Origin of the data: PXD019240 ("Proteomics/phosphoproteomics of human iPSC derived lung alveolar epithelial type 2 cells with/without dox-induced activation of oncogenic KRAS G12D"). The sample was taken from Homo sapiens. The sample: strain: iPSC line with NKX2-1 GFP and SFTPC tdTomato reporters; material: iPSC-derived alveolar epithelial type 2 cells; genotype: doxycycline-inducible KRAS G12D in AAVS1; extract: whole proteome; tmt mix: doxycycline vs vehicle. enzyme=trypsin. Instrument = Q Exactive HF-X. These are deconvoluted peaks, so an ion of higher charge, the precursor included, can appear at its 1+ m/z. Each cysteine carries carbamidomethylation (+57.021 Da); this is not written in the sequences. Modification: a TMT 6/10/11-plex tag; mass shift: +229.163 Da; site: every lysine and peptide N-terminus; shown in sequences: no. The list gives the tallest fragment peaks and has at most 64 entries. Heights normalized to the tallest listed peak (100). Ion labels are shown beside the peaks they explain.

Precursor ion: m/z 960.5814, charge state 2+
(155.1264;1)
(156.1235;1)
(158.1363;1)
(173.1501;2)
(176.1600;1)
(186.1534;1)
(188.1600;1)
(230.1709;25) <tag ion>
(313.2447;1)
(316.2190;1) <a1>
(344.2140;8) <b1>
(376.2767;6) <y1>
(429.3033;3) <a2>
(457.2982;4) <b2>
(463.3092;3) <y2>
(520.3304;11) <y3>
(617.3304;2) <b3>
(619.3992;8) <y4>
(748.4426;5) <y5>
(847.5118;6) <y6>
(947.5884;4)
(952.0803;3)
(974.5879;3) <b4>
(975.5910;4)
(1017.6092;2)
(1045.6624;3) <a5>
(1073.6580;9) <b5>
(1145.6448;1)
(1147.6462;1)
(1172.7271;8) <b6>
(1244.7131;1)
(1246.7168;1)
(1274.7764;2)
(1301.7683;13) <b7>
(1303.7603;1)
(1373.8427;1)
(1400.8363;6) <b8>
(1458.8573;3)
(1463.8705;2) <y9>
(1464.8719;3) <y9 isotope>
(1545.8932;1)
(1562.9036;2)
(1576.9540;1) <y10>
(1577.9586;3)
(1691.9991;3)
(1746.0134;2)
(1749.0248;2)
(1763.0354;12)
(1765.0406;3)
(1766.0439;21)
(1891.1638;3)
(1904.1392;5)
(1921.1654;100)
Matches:
  NICKVVEVGSK	99%
Modified residues: only the fixed ones; Error: -0.0 ppm; Intensity explained: 40%; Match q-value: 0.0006; Organism: Homo sapiens; Order not shown by the fragments: none